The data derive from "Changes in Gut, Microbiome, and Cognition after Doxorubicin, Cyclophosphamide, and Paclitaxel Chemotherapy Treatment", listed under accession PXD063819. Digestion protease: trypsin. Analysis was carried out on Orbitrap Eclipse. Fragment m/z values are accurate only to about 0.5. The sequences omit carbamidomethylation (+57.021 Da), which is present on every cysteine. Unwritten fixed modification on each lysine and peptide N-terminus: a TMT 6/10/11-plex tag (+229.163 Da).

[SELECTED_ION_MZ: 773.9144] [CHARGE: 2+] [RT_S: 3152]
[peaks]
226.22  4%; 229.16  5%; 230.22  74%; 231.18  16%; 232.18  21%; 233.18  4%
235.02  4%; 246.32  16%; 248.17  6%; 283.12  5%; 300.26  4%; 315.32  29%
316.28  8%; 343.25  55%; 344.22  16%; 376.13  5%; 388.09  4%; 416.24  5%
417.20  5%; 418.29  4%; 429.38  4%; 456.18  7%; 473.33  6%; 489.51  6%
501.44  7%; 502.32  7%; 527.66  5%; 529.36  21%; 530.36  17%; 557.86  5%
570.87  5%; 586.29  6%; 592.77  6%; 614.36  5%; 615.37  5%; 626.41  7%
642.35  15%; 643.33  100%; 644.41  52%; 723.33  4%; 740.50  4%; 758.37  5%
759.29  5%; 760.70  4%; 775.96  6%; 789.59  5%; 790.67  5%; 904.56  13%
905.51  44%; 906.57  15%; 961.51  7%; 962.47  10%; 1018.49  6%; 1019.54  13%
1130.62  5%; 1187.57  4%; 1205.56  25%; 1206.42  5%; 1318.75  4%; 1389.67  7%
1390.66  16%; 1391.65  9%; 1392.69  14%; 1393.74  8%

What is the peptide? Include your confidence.
IWIFDGPAGEGR (99%)

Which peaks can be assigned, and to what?
ion	m/z
y2	232.18
a1	315.32
b1	343.25
a2	501.44
b2	529.36
y6	586.29
a3	614.36
b3	642.35
y7	643.33
y7+i	644.41
y8-H2O	740.50
y8	758.37
b4	789.59
b5	904.56
y9	905.51
y9+i	906.57
b6	961.51
y10	1018.49
y11-NH3	1187.57